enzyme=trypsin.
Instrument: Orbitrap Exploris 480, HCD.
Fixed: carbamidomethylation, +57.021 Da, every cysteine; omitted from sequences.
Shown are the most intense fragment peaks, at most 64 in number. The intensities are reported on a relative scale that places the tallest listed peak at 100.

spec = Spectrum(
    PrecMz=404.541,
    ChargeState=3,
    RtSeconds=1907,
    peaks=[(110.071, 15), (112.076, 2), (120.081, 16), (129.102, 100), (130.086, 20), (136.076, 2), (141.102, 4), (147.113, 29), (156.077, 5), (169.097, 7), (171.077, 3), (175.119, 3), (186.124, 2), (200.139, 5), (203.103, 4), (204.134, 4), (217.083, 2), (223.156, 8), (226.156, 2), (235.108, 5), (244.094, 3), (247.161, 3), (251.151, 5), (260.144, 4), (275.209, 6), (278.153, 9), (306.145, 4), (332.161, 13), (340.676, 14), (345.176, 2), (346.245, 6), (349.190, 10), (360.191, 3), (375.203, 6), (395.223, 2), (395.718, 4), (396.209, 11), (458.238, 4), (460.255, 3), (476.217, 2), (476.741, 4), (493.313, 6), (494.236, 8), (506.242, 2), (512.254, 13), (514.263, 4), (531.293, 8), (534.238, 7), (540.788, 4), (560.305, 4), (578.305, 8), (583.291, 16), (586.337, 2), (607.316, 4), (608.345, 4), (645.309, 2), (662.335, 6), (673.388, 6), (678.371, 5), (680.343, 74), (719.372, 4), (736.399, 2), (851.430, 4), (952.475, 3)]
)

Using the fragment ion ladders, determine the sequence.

Since the precursor at m/z 404.541 has charge 3+, its neutral mass is 1210.601 Da.

y ions: C-terminus first, starting mass water plus a proton (19.018):
y1 147.113: +128.095 = K
y2 275.209: +128.096 = K
y3 346.245: +71.036 = A
y4 493.313: +147.068 = F
y5 608.345: +115.032 = D
y6 736.399: +128.054 = Q
y7 851.430: +115.031 = D
y8 952.475: +101.045 = T
What remains between the final y ion and the whole peptide (MH+)? 259.13 = a mass that would fit K + M

b series, read from the N-terminus, beginning at a proton (1.007):
b2 260.144: +259.137 = a mass that would fit K + M
b4 476.217: +216.073 = a mass that would fit D + T, or E + S

Partial sequence: {259.137}TDQDFAKK.

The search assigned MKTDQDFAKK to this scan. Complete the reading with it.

MK weighs 259.135, for the gap of 259.137.
The peptide's calculated mass is 1210.602 Da.

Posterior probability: 99%
Explained peaks: 120.081 immonium F, 129.102 y1-H2O+, 130.086 y1-NH3+, 147.113 y1+, 247.161 y4++, 260.144 b2+, 275.209 y2+, 345.176 int. KTD, 346.245 y3+, 360.191 y6-NH3++, 476.217 b4+, 476.741 y8++, 493.313 y4+, 540.788 y9++, 608.345 y5+, 719.372 y6-NH3+, 736.399 y6+, 851.430 y7+, 952.475 y8+
Further peaks fit a co-eluting peptide: KPAYAMK/2 at m/z 404.72, with 226.156 b2+, 278.153 y2+, 349.190 y3+, 460.255 b4+, 512.254 y4+, 531.293 b5+, 583.291 y5+, 662.335 b6+, 680.343 y6+